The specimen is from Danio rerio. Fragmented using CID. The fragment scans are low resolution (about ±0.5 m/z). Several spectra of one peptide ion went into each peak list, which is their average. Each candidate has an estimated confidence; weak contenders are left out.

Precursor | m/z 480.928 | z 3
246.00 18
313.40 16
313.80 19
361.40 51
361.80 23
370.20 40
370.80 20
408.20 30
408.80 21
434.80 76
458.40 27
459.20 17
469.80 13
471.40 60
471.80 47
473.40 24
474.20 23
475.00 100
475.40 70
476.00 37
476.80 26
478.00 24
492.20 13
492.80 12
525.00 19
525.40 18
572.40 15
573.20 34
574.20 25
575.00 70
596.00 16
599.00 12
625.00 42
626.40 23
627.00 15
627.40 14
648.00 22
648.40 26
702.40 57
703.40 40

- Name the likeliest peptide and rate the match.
  SRPAITLEDPDVK (99%)

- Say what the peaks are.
  m/z 361.40: y3 +DVK
m/z 458.40: y4 +P
m/z 573.20: y5 +D
m/z 702.40: y6 +E
m/z 408.20: y7 2+ +L
m/z 525.40: b5
m/z 626.40: b6 +T
m/z 313.80: b6 2+
m/z 370.20: b7 2+ +L
m/z 434.80: b8 2+ +E
m/z 492.20: b9 2+ +D
m/z 648.00: b12 2+ +PDV
m/z 475.00: precursor-H2O 3+

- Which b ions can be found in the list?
  b5, b6, b7, b8, b9 and b12.

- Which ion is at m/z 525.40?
  The identity of the m/z 525.40 peak is b5: the first 5 residues (SRPAI), charge 1+.

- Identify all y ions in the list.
  y3, y4, y5, y6 and y7.

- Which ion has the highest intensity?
  The peak at m/z 475.00 is the ion precursor-H2O 3+, which here means the whole peptide after loss of water.